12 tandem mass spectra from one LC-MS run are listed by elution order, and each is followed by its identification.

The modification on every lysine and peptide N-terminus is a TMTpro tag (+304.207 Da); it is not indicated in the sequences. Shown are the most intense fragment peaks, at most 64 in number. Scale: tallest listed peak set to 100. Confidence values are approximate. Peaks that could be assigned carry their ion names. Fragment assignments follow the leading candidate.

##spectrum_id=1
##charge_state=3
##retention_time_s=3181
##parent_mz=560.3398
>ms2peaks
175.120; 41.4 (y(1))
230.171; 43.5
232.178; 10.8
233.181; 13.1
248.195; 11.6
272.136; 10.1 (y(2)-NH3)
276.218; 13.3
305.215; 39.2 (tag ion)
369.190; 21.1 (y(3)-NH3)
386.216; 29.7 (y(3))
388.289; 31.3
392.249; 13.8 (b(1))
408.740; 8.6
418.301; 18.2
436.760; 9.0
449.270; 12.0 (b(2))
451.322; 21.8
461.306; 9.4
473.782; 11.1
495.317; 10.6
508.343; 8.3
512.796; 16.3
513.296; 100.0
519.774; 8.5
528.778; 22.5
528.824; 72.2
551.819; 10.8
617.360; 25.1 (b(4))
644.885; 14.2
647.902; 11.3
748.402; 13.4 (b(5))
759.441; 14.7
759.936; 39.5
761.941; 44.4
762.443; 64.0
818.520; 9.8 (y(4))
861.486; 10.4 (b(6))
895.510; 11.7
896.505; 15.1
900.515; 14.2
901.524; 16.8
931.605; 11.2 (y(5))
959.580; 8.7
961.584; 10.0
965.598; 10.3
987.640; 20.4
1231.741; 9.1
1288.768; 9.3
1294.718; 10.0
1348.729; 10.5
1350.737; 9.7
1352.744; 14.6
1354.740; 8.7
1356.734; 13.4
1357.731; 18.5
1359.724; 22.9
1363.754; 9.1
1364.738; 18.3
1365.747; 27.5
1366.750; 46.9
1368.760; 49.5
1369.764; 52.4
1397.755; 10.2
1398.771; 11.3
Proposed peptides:
  SGPAMLKPNR: 90%

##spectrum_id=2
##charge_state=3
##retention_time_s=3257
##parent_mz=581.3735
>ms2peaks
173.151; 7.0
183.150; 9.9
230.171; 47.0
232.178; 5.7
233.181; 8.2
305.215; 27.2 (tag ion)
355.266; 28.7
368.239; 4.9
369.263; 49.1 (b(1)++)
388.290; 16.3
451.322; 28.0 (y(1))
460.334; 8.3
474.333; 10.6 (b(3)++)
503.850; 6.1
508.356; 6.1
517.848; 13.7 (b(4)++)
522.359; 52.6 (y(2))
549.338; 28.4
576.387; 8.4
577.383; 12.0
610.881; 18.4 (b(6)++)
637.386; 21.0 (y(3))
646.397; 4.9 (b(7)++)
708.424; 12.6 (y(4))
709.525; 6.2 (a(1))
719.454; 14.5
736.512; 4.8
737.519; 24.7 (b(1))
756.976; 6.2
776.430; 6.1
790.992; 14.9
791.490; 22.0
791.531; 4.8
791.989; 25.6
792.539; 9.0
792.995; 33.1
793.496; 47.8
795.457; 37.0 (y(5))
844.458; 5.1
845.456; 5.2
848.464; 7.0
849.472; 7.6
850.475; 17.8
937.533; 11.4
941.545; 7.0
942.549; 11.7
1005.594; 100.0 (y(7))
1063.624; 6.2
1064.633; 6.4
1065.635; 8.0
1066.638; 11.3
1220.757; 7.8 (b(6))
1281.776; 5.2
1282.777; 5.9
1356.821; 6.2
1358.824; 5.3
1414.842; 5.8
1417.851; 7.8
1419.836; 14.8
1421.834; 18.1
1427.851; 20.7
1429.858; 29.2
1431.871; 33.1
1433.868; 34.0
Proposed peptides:
  KPISADAK: 99%

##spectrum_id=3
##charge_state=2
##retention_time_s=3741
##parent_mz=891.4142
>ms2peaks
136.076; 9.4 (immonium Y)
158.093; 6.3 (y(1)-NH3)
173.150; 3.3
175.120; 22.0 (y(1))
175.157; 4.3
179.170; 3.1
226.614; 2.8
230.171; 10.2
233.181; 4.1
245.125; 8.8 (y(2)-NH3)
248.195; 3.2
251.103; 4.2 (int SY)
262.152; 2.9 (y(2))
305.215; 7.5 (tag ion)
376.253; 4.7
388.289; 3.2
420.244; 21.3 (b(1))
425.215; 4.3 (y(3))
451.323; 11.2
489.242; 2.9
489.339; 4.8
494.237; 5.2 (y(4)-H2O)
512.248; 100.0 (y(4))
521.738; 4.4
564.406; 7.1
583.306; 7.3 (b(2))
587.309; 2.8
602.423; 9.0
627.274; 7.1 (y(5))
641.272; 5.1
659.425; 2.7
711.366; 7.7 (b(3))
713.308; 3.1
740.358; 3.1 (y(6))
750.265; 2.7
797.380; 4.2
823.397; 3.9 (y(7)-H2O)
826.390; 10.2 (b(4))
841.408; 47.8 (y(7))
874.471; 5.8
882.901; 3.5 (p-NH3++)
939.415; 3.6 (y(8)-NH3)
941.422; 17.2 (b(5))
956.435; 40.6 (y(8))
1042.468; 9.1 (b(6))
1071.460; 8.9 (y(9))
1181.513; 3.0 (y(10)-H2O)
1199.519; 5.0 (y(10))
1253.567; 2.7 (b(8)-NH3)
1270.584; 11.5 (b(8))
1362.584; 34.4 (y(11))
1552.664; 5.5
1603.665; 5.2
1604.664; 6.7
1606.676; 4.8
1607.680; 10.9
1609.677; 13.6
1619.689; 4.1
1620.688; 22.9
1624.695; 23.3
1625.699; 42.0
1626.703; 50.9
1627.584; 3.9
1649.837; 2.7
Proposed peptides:
  DYQDDTLDSYSR: 99%

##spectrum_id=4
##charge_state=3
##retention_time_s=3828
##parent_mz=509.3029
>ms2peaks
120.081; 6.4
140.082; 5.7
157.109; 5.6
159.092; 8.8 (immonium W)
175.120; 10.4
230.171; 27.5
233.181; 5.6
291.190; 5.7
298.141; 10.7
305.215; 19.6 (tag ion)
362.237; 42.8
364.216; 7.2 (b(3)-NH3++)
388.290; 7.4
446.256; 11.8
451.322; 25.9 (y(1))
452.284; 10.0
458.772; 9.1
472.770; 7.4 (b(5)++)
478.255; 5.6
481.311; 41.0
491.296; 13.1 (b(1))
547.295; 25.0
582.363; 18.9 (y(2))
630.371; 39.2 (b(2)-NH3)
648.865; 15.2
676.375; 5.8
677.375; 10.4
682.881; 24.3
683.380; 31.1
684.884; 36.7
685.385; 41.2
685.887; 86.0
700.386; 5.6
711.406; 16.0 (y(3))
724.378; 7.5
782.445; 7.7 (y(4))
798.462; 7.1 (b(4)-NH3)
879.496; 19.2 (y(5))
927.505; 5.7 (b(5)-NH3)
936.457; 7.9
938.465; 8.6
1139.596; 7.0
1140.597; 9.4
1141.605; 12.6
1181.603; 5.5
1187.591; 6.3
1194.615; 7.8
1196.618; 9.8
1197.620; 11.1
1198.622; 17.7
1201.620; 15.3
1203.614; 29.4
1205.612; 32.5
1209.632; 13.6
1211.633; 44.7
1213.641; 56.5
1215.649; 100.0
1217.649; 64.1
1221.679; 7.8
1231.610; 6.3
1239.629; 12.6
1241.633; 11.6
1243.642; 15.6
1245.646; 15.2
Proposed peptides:
  WRPAEMK: 90%

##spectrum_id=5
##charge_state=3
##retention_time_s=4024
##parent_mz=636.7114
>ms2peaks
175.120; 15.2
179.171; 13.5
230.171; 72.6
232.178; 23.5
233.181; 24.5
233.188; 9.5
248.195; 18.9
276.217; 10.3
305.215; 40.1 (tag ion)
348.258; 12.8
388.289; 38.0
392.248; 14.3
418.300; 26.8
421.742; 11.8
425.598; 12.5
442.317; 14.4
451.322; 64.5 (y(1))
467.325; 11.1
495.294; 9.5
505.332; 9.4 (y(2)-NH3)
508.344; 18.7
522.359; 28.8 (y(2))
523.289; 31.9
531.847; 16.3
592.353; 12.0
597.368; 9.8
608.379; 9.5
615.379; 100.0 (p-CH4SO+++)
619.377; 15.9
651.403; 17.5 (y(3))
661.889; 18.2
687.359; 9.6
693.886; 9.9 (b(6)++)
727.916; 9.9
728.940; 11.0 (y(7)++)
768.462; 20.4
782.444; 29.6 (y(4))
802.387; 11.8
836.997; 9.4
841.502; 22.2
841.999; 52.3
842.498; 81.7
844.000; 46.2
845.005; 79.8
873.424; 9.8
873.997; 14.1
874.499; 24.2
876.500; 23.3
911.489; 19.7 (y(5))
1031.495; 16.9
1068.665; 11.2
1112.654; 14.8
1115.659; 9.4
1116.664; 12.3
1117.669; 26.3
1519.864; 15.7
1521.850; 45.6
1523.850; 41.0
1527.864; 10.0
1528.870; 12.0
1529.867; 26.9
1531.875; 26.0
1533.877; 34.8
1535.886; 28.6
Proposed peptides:
  M(ox)KLEMEAK: 90%

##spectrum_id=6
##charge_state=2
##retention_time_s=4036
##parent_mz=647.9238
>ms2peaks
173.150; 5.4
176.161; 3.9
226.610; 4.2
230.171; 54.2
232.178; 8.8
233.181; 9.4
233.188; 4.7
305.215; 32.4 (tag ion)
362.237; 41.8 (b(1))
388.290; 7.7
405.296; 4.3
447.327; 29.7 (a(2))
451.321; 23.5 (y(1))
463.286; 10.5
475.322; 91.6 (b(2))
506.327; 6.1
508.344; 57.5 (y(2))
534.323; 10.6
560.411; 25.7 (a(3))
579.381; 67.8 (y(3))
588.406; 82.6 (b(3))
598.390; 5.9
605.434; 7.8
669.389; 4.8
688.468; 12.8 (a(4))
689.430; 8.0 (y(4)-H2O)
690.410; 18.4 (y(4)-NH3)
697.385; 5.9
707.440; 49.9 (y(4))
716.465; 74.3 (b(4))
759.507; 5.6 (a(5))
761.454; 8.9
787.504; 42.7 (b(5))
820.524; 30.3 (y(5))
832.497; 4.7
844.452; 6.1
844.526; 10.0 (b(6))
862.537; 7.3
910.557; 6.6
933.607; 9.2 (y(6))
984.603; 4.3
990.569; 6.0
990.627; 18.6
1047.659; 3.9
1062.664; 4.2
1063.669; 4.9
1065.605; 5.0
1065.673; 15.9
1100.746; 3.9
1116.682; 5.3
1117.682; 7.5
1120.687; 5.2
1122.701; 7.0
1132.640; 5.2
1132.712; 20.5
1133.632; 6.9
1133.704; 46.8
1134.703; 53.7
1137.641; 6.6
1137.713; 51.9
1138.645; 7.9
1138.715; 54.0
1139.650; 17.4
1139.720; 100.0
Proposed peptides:
  GLIQAGK: 99%

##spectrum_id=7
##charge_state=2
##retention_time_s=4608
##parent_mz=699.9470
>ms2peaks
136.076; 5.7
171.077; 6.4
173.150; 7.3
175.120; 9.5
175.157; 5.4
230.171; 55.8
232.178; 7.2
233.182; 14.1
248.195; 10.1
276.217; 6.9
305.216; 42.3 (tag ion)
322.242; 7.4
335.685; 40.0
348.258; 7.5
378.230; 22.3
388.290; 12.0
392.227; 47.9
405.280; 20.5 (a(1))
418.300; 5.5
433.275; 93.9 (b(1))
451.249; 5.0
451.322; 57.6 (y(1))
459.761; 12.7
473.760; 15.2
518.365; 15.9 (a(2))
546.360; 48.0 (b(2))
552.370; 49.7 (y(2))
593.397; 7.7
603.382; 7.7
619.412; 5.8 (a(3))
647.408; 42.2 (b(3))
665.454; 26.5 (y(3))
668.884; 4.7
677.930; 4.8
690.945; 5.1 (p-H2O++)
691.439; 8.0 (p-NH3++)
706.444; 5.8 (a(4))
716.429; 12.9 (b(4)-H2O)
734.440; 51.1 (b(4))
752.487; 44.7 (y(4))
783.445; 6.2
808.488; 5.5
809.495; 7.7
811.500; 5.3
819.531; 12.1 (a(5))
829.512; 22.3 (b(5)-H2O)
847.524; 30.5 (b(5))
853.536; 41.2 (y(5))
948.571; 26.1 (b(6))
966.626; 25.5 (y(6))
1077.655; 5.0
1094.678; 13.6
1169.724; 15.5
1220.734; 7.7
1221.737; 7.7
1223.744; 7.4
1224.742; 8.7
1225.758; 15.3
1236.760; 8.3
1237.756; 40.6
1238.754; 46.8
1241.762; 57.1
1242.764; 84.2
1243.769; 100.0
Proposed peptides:
  QLTSLTK: 99%

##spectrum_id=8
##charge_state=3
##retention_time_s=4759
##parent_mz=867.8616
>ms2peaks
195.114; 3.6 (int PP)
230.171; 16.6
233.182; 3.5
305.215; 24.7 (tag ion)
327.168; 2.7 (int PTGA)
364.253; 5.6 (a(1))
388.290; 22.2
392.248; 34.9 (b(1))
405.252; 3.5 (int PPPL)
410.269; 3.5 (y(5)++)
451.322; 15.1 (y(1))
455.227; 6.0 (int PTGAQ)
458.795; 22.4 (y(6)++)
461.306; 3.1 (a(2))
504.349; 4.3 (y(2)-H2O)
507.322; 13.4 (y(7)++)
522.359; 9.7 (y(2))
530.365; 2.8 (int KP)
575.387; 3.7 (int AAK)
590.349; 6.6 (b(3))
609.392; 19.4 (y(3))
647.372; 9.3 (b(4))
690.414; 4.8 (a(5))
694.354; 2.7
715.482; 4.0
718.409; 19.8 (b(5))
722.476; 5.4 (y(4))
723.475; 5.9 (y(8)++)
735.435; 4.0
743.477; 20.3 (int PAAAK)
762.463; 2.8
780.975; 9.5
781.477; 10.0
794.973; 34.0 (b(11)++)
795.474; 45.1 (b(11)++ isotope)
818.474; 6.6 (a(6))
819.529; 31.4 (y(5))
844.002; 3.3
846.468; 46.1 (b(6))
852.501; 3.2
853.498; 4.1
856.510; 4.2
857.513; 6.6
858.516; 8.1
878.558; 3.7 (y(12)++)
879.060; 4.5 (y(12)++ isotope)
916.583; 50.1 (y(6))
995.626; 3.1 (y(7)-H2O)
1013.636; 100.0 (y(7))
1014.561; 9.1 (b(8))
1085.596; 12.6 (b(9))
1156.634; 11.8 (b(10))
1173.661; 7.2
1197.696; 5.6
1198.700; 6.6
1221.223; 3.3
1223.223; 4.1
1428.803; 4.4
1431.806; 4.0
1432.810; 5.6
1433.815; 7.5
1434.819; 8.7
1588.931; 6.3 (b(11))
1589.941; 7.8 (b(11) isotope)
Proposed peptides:
  SPTGAQPAAAKPPPLSAK: 99%

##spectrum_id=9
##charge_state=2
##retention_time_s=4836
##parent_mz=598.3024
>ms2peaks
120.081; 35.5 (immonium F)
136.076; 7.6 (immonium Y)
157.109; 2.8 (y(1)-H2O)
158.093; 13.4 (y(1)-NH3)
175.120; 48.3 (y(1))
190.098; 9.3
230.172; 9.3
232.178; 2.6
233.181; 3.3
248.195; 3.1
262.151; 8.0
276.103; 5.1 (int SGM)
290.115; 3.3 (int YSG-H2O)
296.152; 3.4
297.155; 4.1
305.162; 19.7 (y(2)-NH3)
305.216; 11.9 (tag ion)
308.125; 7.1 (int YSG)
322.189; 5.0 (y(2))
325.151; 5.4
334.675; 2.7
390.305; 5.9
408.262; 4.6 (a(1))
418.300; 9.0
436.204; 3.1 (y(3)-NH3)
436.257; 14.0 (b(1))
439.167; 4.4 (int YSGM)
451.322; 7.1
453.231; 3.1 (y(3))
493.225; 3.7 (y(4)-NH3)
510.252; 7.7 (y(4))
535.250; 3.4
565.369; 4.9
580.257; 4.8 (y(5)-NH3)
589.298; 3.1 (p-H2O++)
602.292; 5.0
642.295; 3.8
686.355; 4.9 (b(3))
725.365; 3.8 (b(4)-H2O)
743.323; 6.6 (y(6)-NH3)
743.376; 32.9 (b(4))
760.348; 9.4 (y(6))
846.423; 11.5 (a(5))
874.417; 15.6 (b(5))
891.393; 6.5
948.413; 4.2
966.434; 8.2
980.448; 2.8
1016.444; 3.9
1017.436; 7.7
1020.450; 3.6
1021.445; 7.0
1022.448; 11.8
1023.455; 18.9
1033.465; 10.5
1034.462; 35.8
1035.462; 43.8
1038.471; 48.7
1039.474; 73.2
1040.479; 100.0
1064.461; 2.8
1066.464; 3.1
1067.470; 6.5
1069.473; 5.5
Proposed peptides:
  MYSGMFR: 99%

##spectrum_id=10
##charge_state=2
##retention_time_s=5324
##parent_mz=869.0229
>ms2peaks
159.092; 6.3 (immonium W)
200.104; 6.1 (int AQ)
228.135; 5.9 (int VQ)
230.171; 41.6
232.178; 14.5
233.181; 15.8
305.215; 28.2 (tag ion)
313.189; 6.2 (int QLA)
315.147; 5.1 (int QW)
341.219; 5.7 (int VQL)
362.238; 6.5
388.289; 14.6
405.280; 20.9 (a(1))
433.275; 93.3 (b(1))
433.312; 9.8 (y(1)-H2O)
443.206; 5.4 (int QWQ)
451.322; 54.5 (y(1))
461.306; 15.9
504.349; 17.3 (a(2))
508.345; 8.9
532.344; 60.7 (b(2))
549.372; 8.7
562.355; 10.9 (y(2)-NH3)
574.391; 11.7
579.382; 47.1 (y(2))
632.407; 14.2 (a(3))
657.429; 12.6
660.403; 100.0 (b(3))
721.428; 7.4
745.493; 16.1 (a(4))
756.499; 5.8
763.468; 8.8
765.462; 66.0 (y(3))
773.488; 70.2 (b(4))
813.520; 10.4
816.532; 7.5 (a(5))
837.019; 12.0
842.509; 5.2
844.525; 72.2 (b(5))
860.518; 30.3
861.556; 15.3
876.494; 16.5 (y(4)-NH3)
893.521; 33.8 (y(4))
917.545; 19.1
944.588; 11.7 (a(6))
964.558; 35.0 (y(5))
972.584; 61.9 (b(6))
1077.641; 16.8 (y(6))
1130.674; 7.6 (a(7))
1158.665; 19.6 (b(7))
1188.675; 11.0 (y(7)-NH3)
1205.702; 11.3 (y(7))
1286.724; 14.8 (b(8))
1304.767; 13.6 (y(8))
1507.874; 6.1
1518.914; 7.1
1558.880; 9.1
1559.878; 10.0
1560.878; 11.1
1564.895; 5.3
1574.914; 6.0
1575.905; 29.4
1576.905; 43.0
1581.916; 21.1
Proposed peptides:
  QVQLAQWQK: 99%

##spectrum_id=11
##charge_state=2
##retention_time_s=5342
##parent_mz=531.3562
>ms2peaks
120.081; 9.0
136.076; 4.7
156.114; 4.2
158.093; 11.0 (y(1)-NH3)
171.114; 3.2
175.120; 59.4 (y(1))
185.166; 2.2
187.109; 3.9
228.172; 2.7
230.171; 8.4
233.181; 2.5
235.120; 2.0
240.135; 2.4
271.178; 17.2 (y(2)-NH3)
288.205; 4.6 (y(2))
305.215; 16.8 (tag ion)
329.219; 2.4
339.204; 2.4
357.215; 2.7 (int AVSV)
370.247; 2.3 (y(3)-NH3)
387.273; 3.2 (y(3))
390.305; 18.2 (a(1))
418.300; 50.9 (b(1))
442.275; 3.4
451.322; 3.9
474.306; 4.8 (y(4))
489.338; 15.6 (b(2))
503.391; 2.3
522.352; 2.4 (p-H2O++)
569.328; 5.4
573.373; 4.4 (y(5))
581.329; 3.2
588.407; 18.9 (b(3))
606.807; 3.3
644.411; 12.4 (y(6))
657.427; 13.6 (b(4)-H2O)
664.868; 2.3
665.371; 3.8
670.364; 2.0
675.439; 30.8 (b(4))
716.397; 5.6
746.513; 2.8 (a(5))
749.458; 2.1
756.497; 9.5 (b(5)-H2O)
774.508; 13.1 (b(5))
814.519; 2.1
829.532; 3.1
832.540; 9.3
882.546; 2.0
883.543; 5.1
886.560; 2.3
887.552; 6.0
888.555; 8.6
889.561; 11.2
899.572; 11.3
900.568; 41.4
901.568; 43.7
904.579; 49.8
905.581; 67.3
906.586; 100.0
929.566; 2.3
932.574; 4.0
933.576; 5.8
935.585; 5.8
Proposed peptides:
  LAVSVLR: 99%

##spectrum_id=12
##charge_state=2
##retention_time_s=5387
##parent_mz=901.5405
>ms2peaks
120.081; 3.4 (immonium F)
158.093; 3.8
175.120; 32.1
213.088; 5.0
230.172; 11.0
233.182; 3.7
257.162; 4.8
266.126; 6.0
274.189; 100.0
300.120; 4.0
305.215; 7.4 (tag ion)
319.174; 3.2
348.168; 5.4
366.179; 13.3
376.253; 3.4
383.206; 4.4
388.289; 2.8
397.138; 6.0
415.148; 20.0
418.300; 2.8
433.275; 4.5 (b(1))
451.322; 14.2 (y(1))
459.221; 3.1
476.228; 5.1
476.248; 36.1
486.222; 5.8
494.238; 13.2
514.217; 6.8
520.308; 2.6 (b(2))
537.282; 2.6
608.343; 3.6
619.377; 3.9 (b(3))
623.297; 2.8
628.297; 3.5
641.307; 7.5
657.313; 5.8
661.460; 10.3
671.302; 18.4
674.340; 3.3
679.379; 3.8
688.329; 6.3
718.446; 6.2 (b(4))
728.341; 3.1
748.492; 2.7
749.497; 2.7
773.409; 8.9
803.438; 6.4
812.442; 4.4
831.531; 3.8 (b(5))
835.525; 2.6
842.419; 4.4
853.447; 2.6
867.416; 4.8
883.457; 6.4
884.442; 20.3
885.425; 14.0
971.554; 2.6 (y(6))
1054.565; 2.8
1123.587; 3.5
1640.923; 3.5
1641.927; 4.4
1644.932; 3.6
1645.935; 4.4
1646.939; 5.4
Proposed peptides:
  QSVVLTSNFAK: 90%

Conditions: Organism(s): Mus musculus. The study examines how protein solubility in mouse cerebellum changes with age, profiling soluble and insoluble (insolubilome) tissue fractions. Samples were pooled in one 18-plex TMT set, and each run is one basic pH reverse phase fraction of that pooled mix. Proteins were subjected to digestion with trypsin. Fragment spectra were generated by HCD and measured on Orbitrap Exploris 480.